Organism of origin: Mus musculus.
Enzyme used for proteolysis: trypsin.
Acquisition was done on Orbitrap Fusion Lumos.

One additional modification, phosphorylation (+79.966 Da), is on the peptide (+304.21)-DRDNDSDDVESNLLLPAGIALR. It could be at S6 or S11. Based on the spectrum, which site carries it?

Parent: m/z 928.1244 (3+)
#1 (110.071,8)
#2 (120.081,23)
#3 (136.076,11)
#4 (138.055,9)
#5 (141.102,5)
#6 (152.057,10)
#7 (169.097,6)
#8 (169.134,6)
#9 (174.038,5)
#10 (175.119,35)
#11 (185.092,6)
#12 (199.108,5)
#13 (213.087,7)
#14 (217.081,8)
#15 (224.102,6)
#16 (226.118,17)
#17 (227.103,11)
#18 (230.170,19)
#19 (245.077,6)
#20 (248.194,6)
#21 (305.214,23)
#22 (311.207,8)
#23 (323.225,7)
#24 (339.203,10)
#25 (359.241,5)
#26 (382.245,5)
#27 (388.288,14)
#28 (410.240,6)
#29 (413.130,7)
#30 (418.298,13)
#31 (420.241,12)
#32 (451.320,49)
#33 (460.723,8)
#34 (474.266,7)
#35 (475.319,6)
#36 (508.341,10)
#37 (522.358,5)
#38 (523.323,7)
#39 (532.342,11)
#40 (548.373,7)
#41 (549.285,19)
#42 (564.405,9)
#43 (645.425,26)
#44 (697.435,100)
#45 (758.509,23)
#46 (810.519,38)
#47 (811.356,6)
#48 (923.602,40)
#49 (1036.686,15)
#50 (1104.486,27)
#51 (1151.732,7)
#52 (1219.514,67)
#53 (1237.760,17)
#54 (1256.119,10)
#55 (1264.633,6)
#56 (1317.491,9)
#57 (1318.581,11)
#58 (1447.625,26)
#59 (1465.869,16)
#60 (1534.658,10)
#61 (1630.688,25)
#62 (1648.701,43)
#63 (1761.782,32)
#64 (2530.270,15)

Modified at S6: (+304.21)-DRDNDS(+79.97)DDVESNLLLPAGIALR. The modification must be on S6, not on S11, to fit y12 at 1237.760, b8 at 1317.491 and y14 at 1465.869.

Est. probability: 99%
Fragment assignments: [(141.102, "int. PA-CO"), (169.097, "int. PA"), (175.119, "y1"), (217.081, "int. ES"), (226.118, "int. PAG"), (305.214, "whole tag"), (339.203, "int. LPAG"), (359.241, "y3"), (410.240, "int. PAGIA"), (420.241, "b1"), (460.723, "b5 2+"), (523.323, "int. PAGIAL"), (697.435, "y7"), (810.519, "y8"), (923.602, "y9"), (1036.686, "y10"), (1104.486, "b7-H3PO4"), (1219.514, "b8-H3PO4"), (1237.760, "y12"), (1317.491, "b8"), (1318.581, "b9-H3PO4"), (1447.625, "b10-H3PO4"), (1465.869, "y14"), (1534.658, "b11-H3PO4"), (1648.701, "b12-H3PO4"), (1761.782, "b13-H3PO4")]